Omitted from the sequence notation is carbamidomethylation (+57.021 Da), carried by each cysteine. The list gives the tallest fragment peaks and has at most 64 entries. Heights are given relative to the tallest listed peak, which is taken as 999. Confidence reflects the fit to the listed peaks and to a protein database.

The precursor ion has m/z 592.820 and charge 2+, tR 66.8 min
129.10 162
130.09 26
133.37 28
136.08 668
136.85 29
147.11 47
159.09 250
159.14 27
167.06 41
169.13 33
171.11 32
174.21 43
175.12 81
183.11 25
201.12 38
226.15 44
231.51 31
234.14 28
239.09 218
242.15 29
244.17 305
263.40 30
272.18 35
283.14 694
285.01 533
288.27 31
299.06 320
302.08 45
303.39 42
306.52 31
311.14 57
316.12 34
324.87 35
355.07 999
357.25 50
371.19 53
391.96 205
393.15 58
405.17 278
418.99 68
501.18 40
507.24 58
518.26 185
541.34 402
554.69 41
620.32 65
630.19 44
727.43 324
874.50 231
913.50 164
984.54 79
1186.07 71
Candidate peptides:
1. FYFEQIIPK (0.99)
Molecular formula: C60H85N11O14; Precursor neutral mass: 1183.625 Da; Order not shown by the fragments: F1-Y2, F3-I6
Ion assignments: {"y1": 147.11, "y2": 244.17, "y3": 357.25, "y7": 874.50, "b2": 311.14, "y1-H2O": 129.10, "y1-NH3": 130.09, "y2-H2O": 226.15, "a2": 283.14, "internal EQI": 371.19, "internal FEQ": 405.17, "internal FEQI": 518.26, "immonium Y": 136.08}

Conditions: The analysed material came from Schistosoma mansoni. Sample conditions: material: esophageal fragment of adult worm; time: adult, 45 days after mouse infection. Peptides were produced with trypsin as the protease. Instrument for these spectra: Q Exactive HF.